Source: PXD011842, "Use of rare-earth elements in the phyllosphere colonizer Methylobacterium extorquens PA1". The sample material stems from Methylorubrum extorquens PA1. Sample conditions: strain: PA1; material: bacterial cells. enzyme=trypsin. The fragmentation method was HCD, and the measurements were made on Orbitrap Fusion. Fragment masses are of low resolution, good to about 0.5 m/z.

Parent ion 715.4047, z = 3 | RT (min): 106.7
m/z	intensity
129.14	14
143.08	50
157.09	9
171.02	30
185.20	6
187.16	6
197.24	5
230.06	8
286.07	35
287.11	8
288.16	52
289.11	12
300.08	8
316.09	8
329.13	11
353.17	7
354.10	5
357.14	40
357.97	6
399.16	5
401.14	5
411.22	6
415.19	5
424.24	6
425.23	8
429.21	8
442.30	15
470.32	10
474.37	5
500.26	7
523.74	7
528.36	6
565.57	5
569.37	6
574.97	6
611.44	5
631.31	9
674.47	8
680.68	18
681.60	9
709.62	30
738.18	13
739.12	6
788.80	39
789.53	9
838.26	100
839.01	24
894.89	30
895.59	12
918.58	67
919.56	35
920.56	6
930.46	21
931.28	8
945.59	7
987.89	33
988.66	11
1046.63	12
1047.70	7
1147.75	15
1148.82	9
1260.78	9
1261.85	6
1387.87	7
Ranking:
1) GLDAIVTDVLTKPFSLADLR [firm, 99%]
Calculated monoisotopic mass: 2143.1889 Da
Error: +1.6 ppm
Cleavages seen: 15 of 19
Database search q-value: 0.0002
From protein: Response regulator (BK022_08310, A0A1S1P7C4)
Protein positions: 93-112
Stretches of unproven order: G1-L2, S15-L16, A17-D18, L19-R20
Peaks accounted for: {"143.08": "a(2)", "157.09": "y(1)-H2O", "171.02": "b(2)", "286.07": "b(3)", "288.16": "y(2)", "329.13": "a(4)", "357.14": "b(4)", "357.97": "b(4) isotope", "411.22": "y(7) 2+", "442.30": "a(5)", "470.32": "b(5)", "474.37": "y(4)", "523.74": "y(9) 2+", "631.31": "y(11) 2+", "674.47": "y(6)", "680.68": "y(12) 2+", "709.62": "p-H2O 3+", "738.18": "y(13) 2+", "788.80": "y(14) 2+", "838.26": "y(15) 2+", "894.89": "y(16) 2+", "918.58": "y(8)", "919.56": "y(8) isotope", "930.46": "y(17) 2+", "987.89": "y(18) 2+", "1046.63": "y(9)", "1047.70": "y(9) isotope", "1147.75": "y(10)", "1148.82": "y(10) isotope", "1260.78": "y(11)", "1261.85": "y(11) isotope"}